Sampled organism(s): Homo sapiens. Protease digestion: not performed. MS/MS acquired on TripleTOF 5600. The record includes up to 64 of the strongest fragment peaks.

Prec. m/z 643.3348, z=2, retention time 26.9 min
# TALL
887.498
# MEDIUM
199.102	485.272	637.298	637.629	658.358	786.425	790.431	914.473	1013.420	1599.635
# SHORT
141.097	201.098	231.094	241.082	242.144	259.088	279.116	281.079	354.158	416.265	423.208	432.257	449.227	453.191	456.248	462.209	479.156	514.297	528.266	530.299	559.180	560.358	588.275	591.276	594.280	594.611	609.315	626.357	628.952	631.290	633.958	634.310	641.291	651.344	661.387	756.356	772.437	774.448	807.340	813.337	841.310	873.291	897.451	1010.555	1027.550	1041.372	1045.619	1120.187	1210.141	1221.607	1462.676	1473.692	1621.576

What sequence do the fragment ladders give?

The 2+ precursor ion, m/z 643.3348, has neutral mass 1284.655 Da.

y series, reading in from the C-terminus, initial value water plus a proton (19.018):
y? 416.265: +397.247 = an unassigned stretch
y? 530.299: +114.034 = N
y? 658.358: +128.059 = Q
y? 786.425: +128.067 = Q
y? 914.473: +128.048 = Q
y? 1027.550: +113.077 = L/I
End of the y ladder to MH+: 258.11 = an unassigned stretch

b-ion ladder, read starting at the N-terminus, from a single proton (1.007):
b2 259.088: +258.081 = a gap consistent with E + E
b? 756.356: +497.268 = an unassigned stretch

That gives {258.081}LQQQN{397.247}; these steps do not settle the rest. L stands for leucine or isoleucine, which have the same mass.

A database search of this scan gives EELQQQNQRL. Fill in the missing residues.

- EE: calculated 258.085, observed 258.081
- QRL: calculated 397.244, observed 397.247
Whole peptide: calculated 1284.642 Da, measured 1284.655.

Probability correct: 99%
Peak assignments: 231.094 [a(2)]; 241.082 [b(2)-H2O]; 259.088 [b(2)]; 354.158 [b(3)-H2O]; 416.265 [y(3)]; 449.227 [y(7)-NH3(2+)]; 530.299 [y(4)]; 634.310 [parent-H2O(2+)]; 658.358 [y(5)]; 756.356 [b(6)]; 786.425 [y(6)]; 897.451 [y(7)-NH3]; 914.473 [y(7)]; 1010.555 [y(8)-NH3]; 1027.550 [y(8)]